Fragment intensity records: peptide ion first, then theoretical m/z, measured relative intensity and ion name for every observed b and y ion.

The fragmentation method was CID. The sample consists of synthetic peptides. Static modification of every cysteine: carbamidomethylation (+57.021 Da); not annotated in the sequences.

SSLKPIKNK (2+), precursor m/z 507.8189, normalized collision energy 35
147.113	4	y1
175.071	3	b2
257.155	1	b5^2
261.156	19	y2
288.155	3	b3
300.197	1	y5^2
364.245	6	y6^2
377.745	3	b7^2
389.251	8	y3
416.250	6	b4
420.787	15	y7^2
434.766	16	b8^2
464.303	13	y8^2
502.335	3	y4
513.303	1	b5
599.388	100	y5
626.387	10	b6
727.482	16	y6
754.482	28	b7
840.567	3	y7
868.525	20	b8
927.599	1	y8

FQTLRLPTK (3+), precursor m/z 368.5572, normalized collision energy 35
147.113	2	y1
173.110	1	y3^2
229.652	1	y4^2
248.160	1	y2
276.134	14	b2
307.703	1	y5^2
323.687	1	b5^2
345.213	2	y3
364.245	1	y6^2
377.182	1	b3
380.229	1	b6^2
414.769	100	y7^2
428.756	1	b7^2
458.297	1	y4
478.798	32	y8^2
479.279	32	b8^2
490.266	1	b4
614.398	1	y5
646.367	1	b5
727.482	1	y6
759.451	1	b6
828.530	1	y7

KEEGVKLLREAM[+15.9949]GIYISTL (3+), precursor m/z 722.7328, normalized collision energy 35
233.150	3	y2
258.145	1	b2
272.142	1	b5^2
320.182	3	y3
336.190	1	b6^2
387.187	1	b3
433.266	1	y4
444.209	1	b4
449.274	1	b8^2
527.324	1	b9^2
543.277	1	b5
596.329	5	y5
627.364	2	b11^2
635.329	2	y11^2
671.372	1	b6
691.871	1	y12^2
700.882	4	b12^2
729.393	1	b13^2
748.413	1	y13^2
766.435	1	y7
784.456	1	b7
785.935	32	b14^2
812.461	1	y14^2
861.995	1	y15^2
867.466	41	b15^2
890.505	3	y16^2
897.540	1	b8
913.470	1	y8
924.008	100	b16^2
955.027	1	y17^2
967.524	50	b17^2
984.507	1	y9
1018.048	24	b18^2
1019.548	11	y18^2
1053.641	1	b9
1113.550	1	y10
1182.684	1	b10
1253.721	1	b11
1269.651	1	y11
1570.862	1	b14

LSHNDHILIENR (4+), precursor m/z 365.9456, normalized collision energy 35
145.085	1	y2^2
169.595	1	b3^2
175.119	1	y1
201.123	2	b2
209.606	2	y3^2
235.442	1	b6^3
266.148	9	y4^2
273.137	2	b7^3
284.130	1	b5^2
289.162	29	y2
298.843	1	y7^3
310.831	16	b8^3
322.690	4	y5^2
337.186	1	y8^3
352.659	8	b6^2
379.232	1	y6^2
391.540	10	b10^3
409.201	41	b7^2
418.204	41	y3
420.886	7	y10^3
429.554	1	b11^3
447.761	3	y7^2
449.897	31	y11^3
452.225	9	b4
465.743	100	b8^2
505.275	1	y8^2
522.285	55	b9^2
531.289	18	y4
562.296	1	y9^2
567.252	1	b5
586.807	2	b10^2
630.826	1	y10^2
644.373	1	y5
704.311	2	b6
757.457	1	y6
817.395	1	b7
930.479	1	b8

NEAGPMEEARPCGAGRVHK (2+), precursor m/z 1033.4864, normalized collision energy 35
372.151	8	b4
469.204	10	b5
491.256	2	y9^2
539.341	22	y4
543.238	2	b10^2
569.307	29	y10^2
596.363	8	y5
600.245	6	b6
667.400	7	y6
669.346	3	y12^2
700.290	8	b13^2
724.421	3	y7
735.809	9	b14^2
764.319	3	b15^2
799.388	4	y14^2
858.330	8	b8
876.425	11	y16^2
911.944	30	y17^2
929.367	22	b9
960.434	96	b18^2
976.465	37	y18^2
981.505	19	y9
1085.468	4	b10
1182.521	8	b11
1208.643	2	y11
1337.686	4	y12
1342.551	4	b12
1399.573	7	b13
1466.728	2	y13
1470.610	3	b14
1527.631	7	b15
1597.769	9	y14
1694.821	32	y15
1751.843	6	y16
1822.880	100	y17
1919.860	2	b18

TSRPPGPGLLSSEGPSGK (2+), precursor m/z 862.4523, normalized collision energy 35
291.166	2	y3
345.188	33	b3
388.219	16	y4
431.219	1	y9^2
432.240	1	b9^2
442.241	2	b4
445.241	56	y5
488.782	1	b10^2
516.272	1	y11^2
532.298	1	b11^2
539.294	1	b5
564.798	1	y12^2
574.283	11	y6
593.309	1	y13^2
596.315	16	b6
640.336	2	b13^2
641.836	2	y14^2
661.315	25	y7
668.846	5	b14^2
690.362	39	y15^2
693.368	3	b7
717.373	3	b15^2
748.347	40	y8
750.389	9	b8
760.889	6	b16^2
768.412	37	y16^2
789.400	15	b17^2
811.928	11	y17^2
863.473	1	b9
974.515	4	y10
976.557	48	b10
1031.537	3	y11
1063.589	29	b11
1128.589	20	y12
1150.621	22	b12
1185.611	13	y13
1279.664	100	b13
1282.664	9	y14
1336.686	41	b14
1379.717	69	y15
1433.738	1	b15
1520.770	10	b16
1535.818	1	y16
1577.792	8	b17